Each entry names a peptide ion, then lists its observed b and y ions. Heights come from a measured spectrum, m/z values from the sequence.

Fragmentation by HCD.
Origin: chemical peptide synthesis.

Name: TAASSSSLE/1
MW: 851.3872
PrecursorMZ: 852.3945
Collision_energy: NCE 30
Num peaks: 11
148.060 18 y(1)
173.092 92 b(2)
244.129 100 b(3)
261.145 84 y(2)
331.161 79 b(4)
348.177 33 y(3)
418.193 36 b(5)
435.209 21 y(4)
592.257 38 b(7)
609.273 26 y(6)
705.341 26 b(8)

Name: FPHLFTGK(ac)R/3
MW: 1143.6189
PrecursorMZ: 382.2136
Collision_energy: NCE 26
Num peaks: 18
173.116 1 y(2)++
175.119 14 y(1)
201.627 6 y(3)++
245.128 2 b(2)
248.139 2 b(4)++
252.150 16 y(4)++
321.674 2 b(5)++
345.224 13 y(2)
382.187 35 b(3)
402.246 94 y(3)
450.756 55 y(7)++
495.271 34 b(4)
499.283 88 y(8)++
503.294 100 y(4)
642.340 11 b(5)
650.362 63 y(5)
763.446 69 y(6)
900.505 7 y(7)

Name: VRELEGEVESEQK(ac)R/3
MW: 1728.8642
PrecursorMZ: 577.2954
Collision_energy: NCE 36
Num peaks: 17
175.119 12 y(1)
256.177 2 b(2)
345.182 1 y(5)++
345.224 10 y(2)
385.219 3 b(3)
407.209 2 b(7)++
473.283 25 y(3)
498.303 6 b(4)
602.326 17 y(4)
627.346 18 b(5)
684.367 21 b(6)
689.358 64 y(5)
813.410 100 b(7)
818.400 45 y(6)
912.479 16 b(8)
917.469 8 y(7)
1041.521 7 b(9)

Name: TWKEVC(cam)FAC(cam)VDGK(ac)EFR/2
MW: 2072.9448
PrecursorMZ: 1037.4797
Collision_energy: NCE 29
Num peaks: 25
175.119 6 y(1)
288.134 47 b(2)
322.187 18 y(2)
416.229 12 b(3)
451.230 10 y(3)
545.272 57 b(4)
644.340 31 b(5)
678.357 79 y(5)
793.384 28 y(6)
804.371 9 b(6)
892.452 22 y(7)
893.916 100 y(14)++
951.439 6 b(7)
986.956 8 y(15)++
1022.476 3 b(8)
1052.483 47 y(8)
1123.520 62 y(9)
1182.507 3 b(9)
1270.589 49 y(10)
1281.575 3 b(10)
1396.602 9 b(11)
1430.619 86 y(11)
1529.688 51 y(12)
1658.730 47 y(13)
1786.825 4 y(14)

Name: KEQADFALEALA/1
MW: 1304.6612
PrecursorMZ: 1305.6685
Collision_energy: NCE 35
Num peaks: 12
203.139 2 y(2)
258.145 23 b(2)
274.176 1 y(3)
386.203 28 b(3)
457.241 44 b(4)
572.267 100 b(5)
719.336 56 b(6)
790.373 97 b(7)
903.457 73 b(8)
1032.500 59 b(9)
1103.537 62 b(10)
1216.621 33 b(11)

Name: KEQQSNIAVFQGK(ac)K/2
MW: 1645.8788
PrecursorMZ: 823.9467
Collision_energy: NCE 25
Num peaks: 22
147.113 10 y(1)
374.240 53 y(3)
502.298 31 y(4)
514.262 8 b(4)
601.294 9 b(5)
649.367 100 y(5)
695.378 12 y(12)++
748.435 27 y(6)
750.894 9 b(13)++
759.899 12 y(13)++
819.472 57 y(7)
828.421 31 b(7)
899.458 22 b(8)
932.556 28 y(8)
998.527 61 b(9)
1046.599 18 y(9)
1133.631 35 y(10)
1145.595 21 b(10)
1261.690 29 y(11)
1273.654 29 b(11)
1389.749 11 y(12)
1518.791 24 y(13)

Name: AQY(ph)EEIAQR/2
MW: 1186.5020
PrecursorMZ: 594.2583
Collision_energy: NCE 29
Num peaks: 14
175.119 13 y(1)
200.103 36 b(2)
303.178 10 y(2)
374.215 42 y(3)
443.133 17 b(3)
487.299 19 y(4)
558.740 15 y(8)++
572.175 5 b(4)
616.341 19 y(5)
701.218 8 b(5)
745.384 29 y(6)
814.302 3 b(6)
885.339 1 b(7)
988.414 100 y(7)

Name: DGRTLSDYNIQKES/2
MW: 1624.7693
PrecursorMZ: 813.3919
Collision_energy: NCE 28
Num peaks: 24
235.092 2 y(2)
329.157 3 b(3)
363.187 39 y(3)
430.204 2 b(4)
454.709 3 b(8)++
491.246 14 y(4)
511.731 13 b(9)++
543.289 5 b(5)
568.273 9 b(10)++
604.330 4 y(5)
630.321 5 b(6)
632.302 3 b(11)++
696.349 5 b(12)++
718.373 3 y(6)
745.348 30 b(7)
755.878 24 y(13)++
760.871 100 b(13)++
881.436 9 y(7)
908.411 9 b(8)
1022.454 28 b(9)
1083.495 1 y(9)
1135.538 37 b(10)
1263.596 45 b(11)
1391.691 3 b(12)

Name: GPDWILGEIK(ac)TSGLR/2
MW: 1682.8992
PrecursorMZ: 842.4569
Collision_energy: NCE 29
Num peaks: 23
155.081 3 b(2)
175.119 3 y(1)
270.108 20 b(3)
288.203 1 y(2)
345.224 3 y(3)
432.257 6 y(4)
456.188 23 b(4)
533.304 11 y(5)
569.272 27 b(5)
682.356 13 b(6)
703.410 16 y(6)
707.906 2 y(12)++
739.377 3 b(7)
816.494 18 y(7)
868.420 4 b(8)
945.536 15 y(8)
981.504 2 b(9)
1002.558 100 y(9)
1115.642 98 y(10)
1151.609 1 b(10)
1228.726 30 y(11)
1414.805 3 y(12)
1529.832 3 y(13)

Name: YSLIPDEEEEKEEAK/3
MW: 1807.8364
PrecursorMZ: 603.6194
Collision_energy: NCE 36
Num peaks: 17
147.113 20 y(1)
218.150 36 y(2)
251.103 38 b(2)
364.187 12 b(3)
476.235 14 y(4)
496.233 2 y(8)++
560.754 12 y(9)++
604.330 18 y(5)
618.267 15 y(10)++
666.794 100 y(11)++
723.336 5 y(12)++
733.373 14 y(6)
862.415 15 y(7)
991.458 13 y(8)
1120.500 16 y(9)
1235.527 20 y(10)
1332.580 24 y(11)